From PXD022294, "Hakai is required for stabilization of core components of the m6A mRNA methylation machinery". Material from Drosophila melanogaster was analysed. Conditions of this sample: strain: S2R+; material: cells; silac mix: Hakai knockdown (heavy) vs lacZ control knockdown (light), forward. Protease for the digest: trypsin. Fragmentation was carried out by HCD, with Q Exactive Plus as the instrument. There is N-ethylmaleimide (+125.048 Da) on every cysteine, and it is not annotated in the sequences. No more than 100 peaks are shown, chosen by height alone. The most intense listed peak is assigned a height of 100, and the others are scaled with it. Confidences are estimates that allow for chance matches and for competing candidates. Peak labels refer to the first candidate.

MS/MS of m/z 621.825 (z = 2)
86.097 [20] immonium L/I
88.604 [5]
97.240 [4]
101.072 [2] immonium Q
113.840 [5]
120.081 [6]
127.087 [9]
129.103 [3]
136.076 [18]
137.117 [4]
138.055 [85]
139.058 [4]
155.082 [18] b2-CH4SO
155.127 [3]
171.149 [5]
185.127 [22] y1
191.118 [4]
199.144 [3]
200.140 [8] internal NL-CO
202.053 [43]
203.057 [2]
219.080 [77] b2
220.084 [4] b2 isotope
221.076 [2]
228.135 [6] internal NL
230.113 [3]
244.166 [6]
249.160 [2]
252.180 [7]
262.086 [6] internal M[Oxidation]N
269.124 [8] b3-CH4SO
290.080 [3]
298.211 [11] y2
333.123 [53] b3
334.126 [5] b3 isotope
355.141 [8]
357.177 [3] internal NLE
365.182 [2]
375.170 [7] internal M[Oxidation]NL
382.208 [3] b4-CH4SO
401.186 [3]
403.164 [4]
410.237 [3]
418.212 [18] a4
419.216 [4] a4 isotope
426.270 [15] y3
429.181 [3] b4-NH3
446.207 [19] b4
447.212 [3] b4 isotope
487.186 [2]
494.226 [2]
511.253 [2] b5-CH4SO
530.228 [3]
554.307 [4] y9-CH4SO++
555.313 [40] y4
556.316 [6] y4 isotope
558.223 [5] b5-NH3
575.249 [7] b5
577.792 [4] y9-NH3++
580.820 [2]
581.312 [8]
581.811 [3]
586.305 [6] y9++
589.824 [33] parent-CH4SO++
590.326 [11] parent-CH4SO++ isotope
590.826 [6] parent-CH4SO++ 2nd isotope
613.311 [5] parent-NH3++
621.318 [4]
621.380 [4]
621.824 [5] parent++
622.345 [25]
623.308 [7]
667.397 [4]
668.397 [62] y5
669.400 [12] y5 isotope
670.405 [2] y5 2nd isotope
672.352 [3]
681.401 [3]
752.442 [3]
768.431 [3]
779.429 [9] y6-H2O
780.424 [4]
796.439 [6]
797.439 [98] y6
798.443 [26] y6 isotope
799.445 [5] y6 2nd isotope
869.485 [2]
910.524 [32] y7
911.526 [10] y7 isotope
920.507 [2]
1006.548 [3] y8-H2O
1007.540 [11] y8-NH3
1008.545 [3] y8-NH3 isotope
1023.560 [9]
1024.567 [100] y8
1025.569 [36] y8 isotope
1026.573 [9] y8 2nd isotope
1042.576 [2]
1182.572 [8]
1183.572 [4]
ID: AM[Oxidation]NLEIEQLR[Label:13C(6)15N(4)] - confident
Modified residues: oxidation on M2 and a heavy SILAC label on R10
Calculated monoisotopic mass: 1241.6313 Da
Share of listed intensity explained: 71%
Observed mass: 1241.635 Da
Order not fixed by the main ion series: none